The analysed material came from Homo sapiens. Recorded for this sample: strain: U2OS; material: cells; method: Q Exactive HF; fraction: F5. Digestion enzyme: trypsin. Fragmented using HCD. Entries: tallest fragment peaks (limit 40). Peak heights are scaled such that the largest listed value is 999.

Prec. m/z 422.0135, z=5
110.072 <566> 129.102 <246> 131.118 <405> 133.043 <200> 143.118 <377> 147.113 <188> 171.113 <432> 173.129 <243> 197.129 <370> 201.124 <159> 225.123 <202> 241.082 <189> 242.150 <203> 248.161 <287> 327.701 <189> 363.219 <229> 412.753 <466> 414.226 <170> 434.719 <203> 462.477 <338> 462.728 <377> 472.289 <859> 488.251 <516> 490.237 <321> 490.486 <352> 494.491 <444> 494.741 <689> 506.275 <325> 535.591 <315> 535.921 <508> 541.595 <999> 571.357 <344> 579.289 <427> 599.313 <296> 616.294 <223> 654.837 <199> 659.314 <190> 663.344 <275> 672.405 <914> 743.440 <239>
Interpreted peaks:
| m/z | ion |
|---|---|
| 147.113 | y1 |
| 248.161 | y2 |
| 506.275 | y8++ |
| 599.313 | y9++ |
| 663.344 | y10++ |
| 488.251 | y11+++ |
| 541.595 | y12+++ |
| 579.289 | y13+++ |
| 242.150 | b2 |
| 129.102 | y1-H2O |
| 225.123 | b2-NH3 |
| 110.072 | immonium H |
| 133.043 | immonium C(cam) |
Peptide: LQELC[Carbamidomethyl]HQWLRPEMHTK (confidence 99%)
Modified residues: carbamidomethylation on C5 | Elemental formula: C92H144N28O25S2 | Precursor mass error: +0.6 ppm | Intensity explained: 33% | Bond coverage: 9 of 15 | Organism: Homo sapiens | Stretches of unproven order: L1-Q2, L9-H14